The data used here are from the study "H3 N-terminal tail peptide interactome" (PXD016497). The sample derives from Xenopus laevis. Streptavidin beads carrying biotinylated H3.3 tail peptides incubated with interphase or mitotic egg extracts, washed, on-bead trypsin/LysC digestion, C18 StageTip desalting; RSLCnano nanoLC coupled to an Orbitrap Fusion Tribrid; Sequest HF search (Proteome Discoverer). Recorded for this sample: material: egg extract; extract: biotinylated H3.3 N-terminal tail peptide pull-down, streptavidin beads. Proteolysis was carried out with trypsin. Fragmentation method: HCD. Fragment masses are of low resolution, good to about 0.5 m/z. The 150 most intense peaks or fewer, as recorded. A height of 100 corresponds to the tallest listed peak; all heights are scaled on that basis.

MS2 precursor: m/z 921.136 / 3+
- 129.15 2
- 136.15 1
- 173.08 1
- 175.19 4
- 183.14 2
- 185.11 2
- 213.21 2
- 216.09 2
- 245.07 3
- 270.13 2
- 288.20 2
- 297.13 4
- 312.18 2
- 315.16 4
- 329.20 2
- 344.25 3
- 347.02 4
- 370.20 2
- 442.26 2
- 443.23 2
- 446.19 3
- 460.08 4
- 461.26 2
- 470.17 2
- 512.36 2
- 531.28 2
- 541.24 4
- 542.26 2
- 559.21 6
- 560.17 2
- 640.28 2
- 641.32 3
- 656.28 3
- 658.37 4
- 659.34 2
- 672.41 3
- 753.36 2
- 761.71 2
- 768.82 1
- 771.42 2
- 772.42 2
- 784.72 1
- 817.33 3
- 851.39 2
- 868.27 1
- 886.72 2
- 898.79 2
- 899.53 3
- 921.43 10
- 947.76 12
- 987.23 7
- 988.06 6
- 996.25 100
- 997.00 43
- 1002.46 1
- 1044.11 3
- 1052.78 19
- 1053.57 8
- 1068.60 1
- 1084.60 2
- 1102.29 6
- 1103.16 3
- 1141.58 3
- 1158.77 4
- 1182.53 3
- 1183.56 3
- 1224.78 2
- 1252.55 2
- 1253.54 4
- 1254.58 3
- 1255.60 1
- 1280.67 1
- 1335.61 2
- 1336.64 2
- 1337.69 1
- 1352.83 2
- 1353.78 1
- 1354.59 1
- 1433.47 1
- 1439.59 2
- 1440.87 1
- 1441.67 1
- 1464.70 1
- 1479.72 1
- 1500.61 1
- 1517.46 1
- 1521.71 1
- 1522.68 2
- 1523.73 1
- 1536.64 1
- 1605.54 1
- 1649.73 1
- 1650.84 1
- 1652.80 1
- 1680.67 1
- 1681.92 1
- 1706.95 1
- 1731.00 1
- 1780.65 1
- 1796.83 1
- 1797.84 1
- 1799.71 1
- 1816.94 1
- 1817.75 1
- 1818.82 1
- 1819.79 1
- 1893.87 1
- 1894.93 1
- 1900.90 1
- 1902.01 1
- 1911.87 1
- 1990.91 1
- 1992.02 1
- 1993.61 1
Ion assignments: 175.19: y1 +R; 312.18: y2 +H; 1141.58: y10; 947.76: y17²⁺; 996.25: y18²⁺ +P; 1052.78: y19²⁺ +L; 1102.29: y20²⁺ +V; 1158.77: y21²⁺ +L; 315.16: b3 +VSQ; 446.19: b4 +M; 559.21: b5 +L; 658.37: b6 +V; 297.13: b3-H2O; 541.24: b5-H2O; 560.17: b5 isotope; 659.34: b6 isotope
Putative IDs: {"VSQMLVLPPFQGEGHGAQLMETVHR": "confident"}
Mods: none | Formula: C121H193N35O35S2 | Calculated monoisotopic mass: 2760.3840 Da | Bonds covered: 9 of 24 | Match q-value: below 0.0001